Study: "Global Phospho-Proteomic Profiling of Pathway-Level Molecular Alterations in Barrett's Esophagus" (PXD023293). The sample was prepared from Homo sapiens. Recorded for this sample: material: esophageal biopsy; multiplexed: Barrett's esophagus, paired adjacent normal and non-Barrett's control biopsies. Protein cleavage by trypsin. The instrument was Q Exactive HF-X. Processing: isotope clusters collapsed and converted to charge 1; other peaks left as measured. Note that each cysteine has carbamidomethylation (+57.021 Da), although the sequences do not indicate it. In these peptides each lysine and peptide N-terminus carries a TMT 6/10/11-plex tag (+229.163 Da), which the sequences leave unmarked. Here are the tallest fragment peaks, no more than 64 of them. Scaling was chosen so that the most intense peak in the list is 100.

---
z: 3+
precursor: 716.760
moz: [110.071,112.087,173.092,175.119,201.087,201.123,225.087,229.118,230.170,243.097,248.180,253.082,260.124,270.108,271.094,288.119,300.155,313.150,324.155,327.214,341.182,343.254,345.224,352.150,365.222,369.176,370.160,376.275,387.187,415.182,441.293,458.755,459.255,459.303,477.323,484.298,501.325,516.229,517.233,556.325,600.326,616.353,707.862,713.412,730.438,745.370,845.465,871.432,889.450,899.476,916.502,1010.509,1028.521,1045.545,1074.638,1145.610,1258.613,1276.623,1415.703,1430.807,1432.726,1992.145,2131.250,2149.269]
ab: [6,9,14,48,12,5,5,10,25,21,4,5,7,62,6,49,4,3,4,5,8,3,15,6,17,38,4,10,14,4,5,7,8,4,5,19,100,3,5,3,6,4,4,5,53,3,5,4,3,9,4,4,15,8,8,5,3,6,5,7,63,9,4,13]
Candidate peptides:
#1 IMKNEIQDLQTK, probability 0.90
Formula: C86[13C]12H169N20[15N]3O27S
Calculated monoisotopic mass: 2147.2593 Da
Matched intensity: 7%
Source protein: Guanylate-binding protein 1 (GBP1, P32455)
Protein positions: 571-582
Protein's organism: Homo sapiens
Identified fragments: 230.17 [intact tag] | 376.28 [y1+] | 1074.64 [b5+] | 1430.81 [b8+] | 477.32 [y2+] | 343.25 [b1+]